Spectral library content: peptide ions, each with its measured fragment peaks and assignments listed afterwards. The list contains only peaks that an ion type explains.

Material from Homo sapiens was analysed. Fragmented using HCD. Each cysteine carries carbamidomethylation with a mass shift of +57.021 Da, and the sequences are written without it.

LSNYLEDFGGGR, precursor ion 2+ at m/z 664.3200
<peaks>
120.081(17) (Imm-F)
136.076(12) (Imm-Y)
158.094(3) (y1-NH3)
173.129(11) (a2)
175.120(9) (y1)
183.114(5) (b2-H2O)
201.124(16) (b2)
202.083(10) (internal-SN)
215.140(3) (internal-LE-CO)
243.134(5) (internal-LE)
249.161(5) (internal-YL-CO)
250.120(21) (internal-NY-CO)
277.155(3) (internal-YL)
278.114(10) (internal-NY)
289.163(3) (y3)
297.157(11) (b3-H2O)
315.167(22) (b3)
320.127(3) (internal-DFG)
329.157(3) (y4-NH3)
346.185(17) (y4)
365.147(13) (internal-SNY)
391.199(8) (internal-NYL)
450.237(16) (a4)
461.203(6) (b4-NH3)
478.232(14) (b4)
493.254(47) (y5)
608.280(40) (y6)
719.313(9) (y7-H2O)
737.324(96) (y7)
850.408(100) (y8)
1013.473(31) (y9)
1127.517(20) (y10)
1196.532(3) (y11-H2O)
1197.514(5) (y11-NH3)
1214.546(18) (y11)
</peaks>
Conf.: confident

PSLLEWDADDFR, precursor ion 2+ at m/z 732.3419
<peaks>
120.081(21) (Imm-F)
167.081(7) (b2-H2O)
175.119(7) (y1)
185.093(34) (b2)
280.166(35) (b3-H2O)
298.176(54) (b3)
322.187(80) (y2)
383.265(9) (a4)
411.258(32) (b4)
437.217(7) (y3)
522.288(7) (b5-H2O)
540.303(46) (b5)
623.279(25) (y5)
723.343(18) (precursor-H2O²⁺)
723.832(6) (precursor-NH3²⁺)
726.376(20) (b6)
738.306(44) (y6)
841.411(16) (b7)
924.386(97) (y7)
1053.425(100) (y8)
1142.505(35) (b10)
1166.503(42) (y9)
1279.597(22) (y10)
1366.630(10) (y11)
</peaks>
Conf.: confident

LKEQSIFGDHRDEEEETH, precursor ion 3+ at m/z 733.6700
<peaks>
110.072(56) (Imm-H)
156.078(100) (y1)
225.161(4) (b2-NH3)
239.115(27) (y2-H2O)
242.187(22) (b2)
257.126(36) (y2)
353.219(5) (b3-H2O)
368.160(6) (y3-H2O)
371.230(17) (b3)
386.169(6) (y3)
515.214(5) (y4)
582.242(14) (y9-H2O²⁺)
591.247(88) (y9²⁺)
677.274(6) (y11²⁺)
699.403(4) (b6)
750.808(13) (y12²⁺)
798.346(5) (y13-H2O²⁺)
841.859(4) (y14-H2O²⁺)
905.883(5) (y15-H2O²⁺)
906.389(17) (y15-NH3²⁺)
914.893(5) (y15²⁺)
970.405(27) (y16-H2O²⁺)
979.417(32) (y16²⁺)
1018.535(12) (b9)
1026.418(13) (y8-H2O)
1044.429(7) (y8)
1181.478(22) (y9)
</peaks>
Conf.: confident

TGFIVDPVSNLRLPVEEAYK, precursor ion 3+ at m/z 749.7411
<peaks>
120.081(77) (Imm-F)
129.102(6) (y1-H2O)
130.087(4) (y1-NH3)
131.082(3) (a2)
136.076(7) (Imm-Y)
147.113(11) (y1)
159.077(10) (b2)
169.134(3) (internal-PV-CO)
185.165(4) (internal-IV-CO)
197.129(3) (internal-PV)
213.160(3) (internal-IV)
233.165(13) (internal-FI-CO)
261.161(5) (internal-FI)
292.166(3) (y2-H2O)
306.145(57) (b3)
310.177(13) (y2)
318.184(3) (internal-GFI)
381.213(8) (y3)
391.234(8) (a4)
419.229(9) (b4)
510.258(5) (y4)
639.300(3) (y5)
709.885(5) (y12²⁺)
799.438(3) (y14-NH3²⁺)
807.946(100) (y14²⁺)
835.421(5) (y7)
856.952(3) (y15-NH3²⁺)
865.459(33) (y15²⁺)
914.993(47) (y16²⁺)
971.536(19) (y17²⁺)
1418.770(5) (y12)
</peaks>
Conf.: confident